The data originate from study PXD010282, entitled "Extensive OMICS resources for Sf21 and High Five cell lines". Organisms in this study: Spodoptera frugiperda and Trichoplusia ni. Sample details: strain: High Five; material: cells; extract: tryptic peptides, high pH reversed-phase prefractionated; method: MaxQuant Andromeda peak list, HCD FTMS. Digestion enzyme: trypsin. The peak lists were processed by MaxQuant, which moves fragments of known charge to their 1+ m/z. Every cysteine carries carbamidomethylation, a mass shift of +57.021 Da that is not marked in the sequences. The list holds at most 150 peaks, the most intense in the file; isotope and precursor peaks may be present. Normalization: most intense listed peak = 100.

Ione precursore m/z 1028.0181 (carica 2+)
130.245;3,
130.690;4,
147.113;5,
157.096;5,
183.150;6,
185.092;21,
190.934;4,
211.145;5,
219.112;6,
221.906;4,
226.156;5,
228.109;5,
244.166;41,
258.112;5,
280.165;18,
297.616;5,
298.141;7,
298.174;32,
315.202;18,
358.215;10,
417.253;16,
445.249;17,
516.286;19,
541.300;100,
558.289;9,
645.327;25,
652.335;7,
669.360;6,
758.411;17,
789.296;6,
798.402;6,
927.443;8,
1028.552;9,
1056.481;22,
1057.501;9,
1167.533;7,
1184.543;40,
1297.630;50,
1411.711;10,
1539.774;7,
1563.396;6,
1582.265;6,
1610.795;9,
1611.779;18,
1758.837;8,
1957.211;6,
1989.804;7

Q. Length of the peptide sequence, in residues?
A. 18 residues in total.

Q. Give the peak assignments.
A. 147.113 (y1) | 157.096 (a2) | 183.150 (PL-28 internal) | 185.092 (b2) | 211.145 (PL internal) | 219.112 (FA internal) | 226.156 (y2-18) | 244.166 (y2) | 258.112 (QE internal) | 280.165 (b3-18) | 298.141 (PEA internal) | 298.174 (b3) | 315.202 (y3) | 358.215 (PLF internal) | 417.253 (a4) | 445.249 (b4) | 516.286 (b5) | 541.300 (y5) | 645.327 (b6) | 652.335 (y6-17) | 669.360 (y6) | 758.411 (b7) | 798.402 (y7) | 927.443 (y8) | 1056.481 (y9) | 1167.533 (y10-17) | 1184.543 (y10) | 1297.630 (y11) | 1539.774 (y13) | 1610.795 (y14) | 1611.779 (b14)

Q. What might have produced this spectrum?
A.
* SPLFAELLQEEEQPEAPK - very high, 99%

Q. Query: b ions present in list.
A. b2, b3, b4, b5, b6, b7 and b14.

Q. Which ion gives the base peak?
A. That peak, m/z 541.300, is y5: the last 5 residues (PEAPK), charge 1+.

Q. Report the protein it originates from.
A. Probable multidrug resistance-associated protein lethal(2)03659 (LOC113493522, A0A7E5VGA4, Trichoplusia ni), residues 642 to 659.

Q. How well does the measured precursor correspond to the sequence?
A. Taking 1028.0177 as the calculated m/z, the error equals +0.4 ppm.